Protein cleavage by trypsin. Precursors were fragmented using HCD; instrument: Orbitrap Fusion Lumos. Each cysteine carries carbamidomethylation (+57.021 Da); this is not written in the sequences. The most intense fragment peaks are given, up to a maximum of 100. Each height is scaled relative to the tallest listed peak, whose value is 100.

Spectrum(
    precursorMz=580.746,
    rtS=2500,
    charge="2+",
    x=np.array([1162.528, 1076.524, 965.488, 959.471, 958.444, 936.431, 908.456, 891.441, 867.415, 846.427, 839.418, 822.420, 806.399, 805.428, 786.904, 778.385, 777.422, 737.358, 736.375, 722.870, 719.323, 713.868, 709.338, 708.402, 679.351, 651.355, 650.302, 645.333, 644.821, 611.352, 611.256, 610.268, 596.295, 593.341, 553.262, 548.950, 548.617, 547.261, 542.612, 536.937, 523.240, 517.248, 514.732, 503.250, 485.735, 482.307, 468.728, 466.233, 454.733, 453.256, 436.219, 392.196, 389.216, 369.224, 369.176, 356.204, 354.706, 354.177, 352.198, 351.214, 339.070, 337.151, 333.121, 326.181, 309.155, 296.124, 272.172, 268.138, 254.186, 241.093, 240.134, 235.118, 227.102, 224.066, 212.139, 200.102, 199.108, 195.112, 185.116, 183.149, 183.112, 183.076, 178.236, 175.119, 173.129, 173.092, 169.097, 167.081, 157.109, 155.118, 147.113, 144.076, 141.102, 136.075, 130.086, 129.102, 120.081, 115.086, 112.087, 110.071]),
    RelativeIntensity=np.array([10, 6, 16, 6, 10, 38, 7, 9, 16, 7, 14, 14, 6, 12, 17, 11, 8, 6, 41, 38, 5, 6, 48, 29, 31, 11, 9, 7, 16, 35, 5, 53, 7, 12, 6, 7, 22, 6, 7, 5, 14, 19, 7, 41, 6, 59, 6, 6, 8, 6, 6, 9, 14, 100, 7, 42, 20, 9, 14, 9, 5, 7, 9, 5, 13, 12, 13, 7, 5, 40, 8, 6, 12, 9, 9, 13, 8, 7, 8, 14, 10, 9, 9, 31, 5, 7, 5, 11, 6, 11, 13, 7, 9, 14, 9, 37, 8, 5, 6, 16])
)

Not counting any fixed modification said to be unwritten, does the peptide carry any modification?
Yes, as follows: phosphorylation on S3.

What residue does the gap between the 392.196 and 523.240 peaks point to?
Between the peaks lies a gap of 131.044, matching methionine (M), for which the residue mass is 131.040.

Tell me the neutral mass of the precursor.
1159.477 Da; that is (m/z − 1.00728) times 2.

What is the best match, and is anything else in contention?
NGS(ph)IVSMNMK
Assignment confidence: high
Runners-up: -

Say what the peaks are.
129.10  y1-H2O
130.09  y1-NH3
144.08  a2
147.11  y1
241.09  b3-H3PO4
339.07  b3
354.18  b4-H3PO4
392.20  y3
523.24  y4
610.27  y5
709.34  y6
822.42  y7
891.44  y8-H3PO4

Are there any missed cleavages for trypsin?
It has none.

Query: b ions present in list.
b3.

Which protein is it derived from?
Potassium voltage-gated channel subfamily B member 1 (Kcnb1, Q03717), residues 442 to 451.